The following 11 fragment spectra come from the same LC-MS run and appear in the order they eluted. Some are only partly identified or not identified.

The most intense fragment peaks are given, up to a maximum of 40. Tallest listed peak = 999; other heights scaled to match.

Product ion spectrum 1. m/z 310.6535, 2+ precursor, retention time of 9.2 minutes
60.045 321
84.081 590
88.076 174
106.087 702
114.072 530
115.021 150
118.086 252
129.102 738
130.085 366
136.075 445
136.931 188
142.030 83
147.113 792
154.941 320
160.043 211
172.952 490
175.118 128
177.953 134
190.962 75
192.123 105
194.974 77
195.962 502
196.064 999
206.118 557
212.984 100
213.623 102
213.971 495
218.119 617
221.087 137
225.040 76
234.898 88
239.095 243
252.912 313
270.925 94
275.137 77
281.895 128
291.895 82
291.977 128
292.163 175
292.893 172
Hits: unknown

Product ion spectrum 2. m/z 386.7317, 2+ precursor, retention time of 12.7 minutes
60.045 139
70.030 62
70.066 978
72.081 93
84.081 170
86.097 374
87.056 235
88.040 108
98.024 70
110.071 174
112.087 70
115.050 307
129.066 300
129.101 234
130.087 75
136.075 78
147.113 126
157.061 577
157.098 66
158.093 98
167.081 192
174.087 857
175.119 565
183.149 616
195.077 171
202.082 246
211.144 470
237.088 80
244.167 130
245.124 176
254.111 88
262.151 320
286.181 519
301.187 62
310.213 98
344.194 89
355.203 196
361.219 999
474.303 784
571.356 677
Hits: no confident match

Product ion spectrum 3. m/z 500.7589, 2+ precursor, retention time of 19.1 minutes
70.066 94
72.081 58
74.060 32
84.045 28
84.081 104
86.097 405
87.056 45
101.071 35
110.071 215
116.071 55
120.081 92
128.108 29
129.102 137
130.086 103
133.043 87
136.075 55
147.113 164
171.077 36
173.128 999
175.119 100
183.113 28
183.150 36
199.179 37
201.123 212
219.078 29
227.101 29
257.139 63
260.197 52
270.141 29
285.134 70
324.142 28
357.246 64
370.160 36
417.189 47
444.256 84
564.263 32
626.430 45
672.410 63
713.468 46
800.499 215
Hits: unidentified

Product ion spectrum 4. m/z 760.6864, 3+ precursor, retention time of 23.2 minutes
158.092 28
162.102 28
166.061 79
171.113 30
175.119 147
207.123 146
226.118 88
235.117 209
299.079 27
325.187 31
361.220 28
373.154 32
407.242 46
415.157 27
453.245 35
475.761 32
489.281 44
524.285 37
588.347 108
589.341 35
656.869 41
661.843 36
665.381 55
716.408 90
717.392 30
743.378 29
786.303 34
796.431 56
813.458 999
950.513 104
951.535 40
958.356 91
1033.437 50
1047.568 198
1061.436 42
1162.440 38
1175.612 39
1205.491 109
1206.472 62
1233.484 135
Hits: unknown

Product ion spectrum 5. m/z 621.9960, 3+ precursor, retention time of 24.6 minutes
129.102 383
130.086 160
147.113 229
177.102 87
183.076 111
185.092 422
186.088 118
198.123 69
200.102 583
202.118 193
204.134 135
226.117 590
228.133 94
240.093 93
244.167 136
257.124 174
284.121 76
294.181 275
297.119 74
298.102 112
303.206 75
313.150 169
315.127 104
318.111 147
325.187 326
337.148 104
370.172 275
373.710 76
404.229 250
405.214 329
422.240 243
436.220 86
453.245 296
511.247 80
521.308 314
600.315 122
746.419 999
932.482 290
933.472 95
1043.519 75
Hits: none found

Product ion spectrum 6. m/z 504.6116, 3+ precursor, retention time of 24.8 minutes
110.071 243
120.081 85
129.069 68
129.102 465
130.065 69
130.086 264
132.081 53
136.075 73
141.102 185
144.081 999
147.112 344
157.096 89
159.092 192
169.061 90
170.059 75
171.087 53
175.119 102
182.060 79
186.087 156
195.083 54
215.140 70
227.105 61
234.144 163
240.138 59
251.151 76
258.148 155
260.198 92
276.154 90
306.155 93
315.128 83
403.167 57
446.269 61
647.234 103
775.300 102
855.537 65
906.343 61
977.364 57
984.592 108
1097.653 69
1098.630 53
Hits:
1) ELC(cam)DIKPPGEIIK, low
Ion assignments:
110.071 243 [?]
120.081 85 [?]
129.069 68 [?]
129.102 465 [y_1-18]
130.065 69 [?]
130.086 264 [y_1-17]
132.081 53 [?]
136.075 73 [?]
141.102 185 [?]
144.081 999 [?]
147.112 344 [y_1]
157.096 89 [?]
159.092 192 [?]
169.061 90 [?]
170.059 75 [?]
171.087 53 [?]
175.119 102 [?]
182.060 79 [?]
186.087 156 [?]
195.083 54 [?]
215.140 70 [a_2]
227.105 61 [?]
234.144 163 [?]
240.138 59 [?]
251.151 76 [?]
258.148 155 [?]
260.198 92 [y_2]
276.154 90 [?]
306.155 93 [?]
315.128 83 [?]
403.167 57 [b_3]
446.269 61 [?]
647.234 103 [?]
775.300 102 [?]
855.537 65 [?]
906.343 61 [?]
977.364 57 [?]
984.592 108 [?]
1097.653 69 [?]
1098.630 53 [?]

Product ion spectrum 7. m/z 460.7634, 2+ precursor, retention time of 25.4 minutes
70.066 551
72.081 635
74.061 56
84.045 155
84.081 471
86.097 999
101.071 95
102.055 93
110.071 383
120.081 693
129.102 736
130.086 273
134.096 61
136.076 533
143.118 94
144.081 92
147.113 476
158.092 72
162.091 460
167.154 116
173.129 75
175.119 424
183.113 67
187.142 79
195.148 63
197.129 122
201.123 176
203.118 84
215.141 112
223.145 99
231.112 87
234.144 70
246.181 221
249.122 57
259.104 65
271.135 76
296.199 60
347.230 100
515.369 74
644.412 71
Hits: unknown

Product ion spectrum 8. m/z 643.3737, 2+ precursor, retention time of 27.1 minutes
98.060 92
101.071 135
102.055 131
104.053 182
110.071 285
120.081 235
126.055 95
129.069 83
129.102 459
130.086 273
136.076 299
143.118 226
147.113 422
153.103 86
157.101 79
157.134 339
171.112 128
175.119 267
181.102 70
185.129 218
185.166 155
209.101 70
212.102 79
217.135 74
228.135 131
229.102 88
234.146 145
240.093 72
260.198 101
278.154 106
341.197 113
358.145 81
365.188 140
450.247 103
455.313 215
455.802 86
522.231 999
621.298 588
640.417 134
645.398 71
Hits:
1) AVGTQALSGAGLLK, low
Ion assignments:
98.060 92 [?]
101.071 135 [imm Q]
102.055 131 [?]
104.053 182 [?]
110.071 285 [?]
120.081 235 [?]
126.055 95 [?]
129.069 83 [?]
129.102 459 [y_1-18]
130.086 273 [y_1-17]
136.076 299 [?]
143.118 226 [a_2]
147.113 422 [y_1]
153.103 86 [b_2-18]
157.101 79 [?]
157.134 339 [?]
171.112 128 [b_2]
175.119 267 [?]
181.102 70 [?]
185.129 218 [?]
185.166 155 [?]
209.101 70 [?]
212.102 79 [?]
217.135 74 [?]
228.135 131 [b_3]
229.102 88 [?]
234.146 145 [?]
240.093 72 [?]
260.198 101 [y_2]
278.154 106 [?]
341.197 113 [?]
358.145 81 [?]
365.188 140 [?]
450.247 103 [?]
455.313 215 [?]
455.802 86 [?]
522.231 999 [?]
621.298 588 [?]
640.417 134 [?]
645.398 71 [y_7]

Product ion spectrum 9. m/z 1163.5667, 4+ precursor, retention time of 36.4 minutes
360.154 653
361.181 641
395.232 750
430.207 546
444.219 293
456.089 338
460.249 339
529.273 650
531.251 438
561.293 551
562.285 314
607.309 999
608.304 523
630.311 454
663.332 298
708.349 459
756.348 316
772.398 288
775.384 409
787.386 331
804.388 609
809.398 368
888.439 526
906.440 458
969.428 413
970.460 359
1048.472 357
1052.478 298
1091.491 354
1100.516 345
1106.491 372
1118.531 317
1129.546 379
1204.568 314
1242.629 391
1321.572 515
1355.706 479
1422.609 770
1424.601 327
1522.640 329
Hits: no confident match

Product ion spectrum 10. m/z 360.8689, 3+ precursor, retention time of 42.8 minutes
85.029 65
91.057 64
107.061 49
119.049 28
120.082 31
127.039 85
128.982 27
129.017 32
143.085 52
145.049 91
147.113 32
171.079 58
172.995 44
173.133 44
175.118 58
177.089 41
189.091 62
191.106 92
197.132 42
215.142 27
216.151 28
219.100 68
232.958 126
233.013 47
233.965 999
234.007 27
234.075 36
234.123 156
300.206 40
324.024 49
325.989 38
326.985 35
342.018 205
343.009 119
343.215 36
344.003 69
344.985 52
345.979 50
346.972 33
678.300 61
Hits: none found

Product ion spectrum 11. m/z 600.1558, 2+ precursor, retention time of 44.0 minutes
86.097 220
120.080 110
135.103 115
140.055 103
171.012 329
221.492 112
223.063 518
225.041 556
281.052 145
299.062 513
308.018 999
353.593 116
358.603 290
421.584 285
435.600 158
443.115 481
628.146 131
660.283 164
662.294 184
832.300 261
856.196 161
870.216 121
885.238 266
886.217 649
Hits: no confident match

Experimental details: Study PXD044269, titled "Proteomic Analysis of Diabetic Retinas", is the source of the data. Material from Mus musculus was analysed. The study asks how diabetes changes the retinal proteome and O-glycoproteome in mice. Retinas from streptozotocin-induced diabetic and vehicle-treated control mice were taken 12 weeks after injection and analysed by global GeLC-MS/MS proteomics, with a separate O-glycan enriched workflow. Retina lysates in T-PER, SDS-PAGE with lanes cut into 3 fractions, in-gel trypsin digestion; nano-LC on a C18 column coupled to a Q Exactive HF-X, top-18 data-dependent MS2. Digestion was done with trypsin. How were the ions fragmented? By HCD.